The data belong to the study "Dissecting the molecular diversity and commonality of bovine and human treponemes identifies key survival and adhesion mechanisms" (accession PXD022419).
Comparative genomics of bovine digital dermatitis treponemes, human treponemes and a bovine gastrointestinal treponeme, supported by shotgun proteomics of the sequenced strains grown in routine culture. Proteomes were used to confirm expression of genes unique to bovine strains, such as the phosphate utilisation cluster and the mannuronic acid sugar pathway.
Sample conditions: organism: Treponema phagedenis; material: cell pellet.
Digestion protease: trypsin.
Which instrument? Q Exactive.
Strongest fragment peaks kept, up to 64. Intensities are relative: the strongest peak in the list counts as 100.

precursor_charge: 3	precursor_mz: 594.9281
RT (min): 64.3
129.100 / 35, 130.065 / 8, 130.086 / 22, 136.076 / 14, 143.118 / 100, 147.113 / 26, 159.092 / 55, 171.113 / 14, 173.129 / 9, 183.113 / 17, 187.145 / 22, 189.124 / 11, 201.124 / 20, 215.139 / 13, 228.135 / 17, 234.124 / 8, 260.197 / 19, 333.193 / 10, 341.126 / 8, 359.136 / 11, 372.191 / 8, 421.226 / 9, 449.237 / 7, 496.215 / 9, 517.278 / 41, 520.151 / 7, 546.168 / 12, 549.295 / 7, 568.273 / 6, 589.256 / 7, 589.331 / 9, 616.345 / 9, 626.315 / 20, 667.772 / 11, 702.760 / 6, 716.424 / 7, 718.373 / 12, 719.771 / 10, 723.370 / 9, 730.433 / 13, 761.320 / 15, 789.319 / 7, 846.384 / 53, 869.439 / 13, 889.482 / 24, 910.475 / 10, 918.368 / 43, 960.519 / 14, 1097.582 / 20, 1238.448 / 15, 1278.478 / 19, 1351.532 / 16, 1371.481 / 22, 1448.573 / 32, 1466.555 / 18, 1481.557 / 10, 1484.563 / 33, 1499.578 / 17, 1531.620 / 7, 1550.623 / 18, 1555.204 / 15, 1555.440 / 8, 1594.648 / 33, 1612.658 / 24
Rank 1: GILNFYGDTWENTSK + a calcium ion in place of two protons (+37.947 Da) (site open) (90%)
What each peak is: y1-NH3 130.086 | immonium Y 136.076 | a2 143.118 | y1 147.113 | y3-H2O^2 159.092 | b2 171.113 | y4 449.237 | prec-NH3^3 589.256 | b8 918.368 | b12 1448.573 | y12-H2O 1481.557 | y12 1499.578 | b13-H2O 1531.620 | y13-H2O 1594.648 | y13 1612.658